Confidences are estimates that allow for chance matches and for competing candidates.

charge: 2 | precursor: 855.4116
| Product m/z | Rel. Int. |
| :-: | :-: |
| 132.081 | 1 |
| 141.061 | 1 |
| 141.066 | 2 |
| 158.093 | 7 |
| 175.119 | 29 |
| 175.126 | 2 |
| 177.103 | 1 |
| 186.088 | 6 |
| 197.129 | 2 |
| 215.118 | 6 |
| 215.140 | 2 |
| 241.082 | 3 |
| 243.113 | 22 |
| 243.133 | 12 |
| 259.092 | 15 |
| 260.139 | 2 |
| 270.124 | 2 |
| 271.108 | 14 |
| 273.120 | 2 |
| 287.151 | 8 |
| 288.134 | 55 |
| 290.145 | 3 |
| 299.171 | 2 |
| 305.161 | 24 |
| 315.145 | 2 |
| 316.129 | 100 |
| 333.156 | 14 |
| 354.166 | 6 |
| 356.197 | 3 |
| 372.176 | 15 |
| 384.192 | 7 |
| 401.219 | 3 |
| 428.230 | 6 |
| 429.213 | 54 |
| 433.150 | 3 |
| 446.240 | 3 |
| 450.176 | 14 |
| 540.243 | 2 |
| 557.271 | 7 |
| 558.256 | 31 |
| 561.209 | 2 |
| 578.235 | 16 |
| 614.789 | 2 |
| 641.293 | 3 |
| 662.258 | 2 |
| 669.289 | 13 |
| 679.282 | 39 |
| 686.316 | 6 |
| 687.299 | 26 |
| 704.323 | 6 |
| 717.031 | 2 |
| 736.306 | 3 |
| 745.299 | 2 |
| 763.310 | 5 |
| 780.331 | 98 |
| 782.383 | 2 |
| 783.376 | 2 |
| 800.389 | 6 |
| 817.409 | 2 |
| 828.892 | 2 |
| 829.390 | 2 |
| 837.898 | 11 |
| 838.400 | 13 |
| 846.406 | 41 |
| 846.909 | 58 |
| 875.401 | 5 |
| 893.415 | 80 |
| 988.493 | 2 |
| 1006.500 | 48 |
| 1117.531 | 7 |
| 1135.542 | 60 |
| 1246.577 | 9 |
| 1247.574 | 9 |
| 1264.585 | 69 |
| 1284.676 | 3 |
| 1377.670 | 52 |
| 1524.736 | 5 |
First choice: unknown

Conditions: The material is from Mus musculus. Conditions of this sample: material: soleus muscle fiber sarcoplasm, laser-microdissected; extract: tryptic digest. Proteins were proteolysed with trypsin. Instrument: Q Exactive.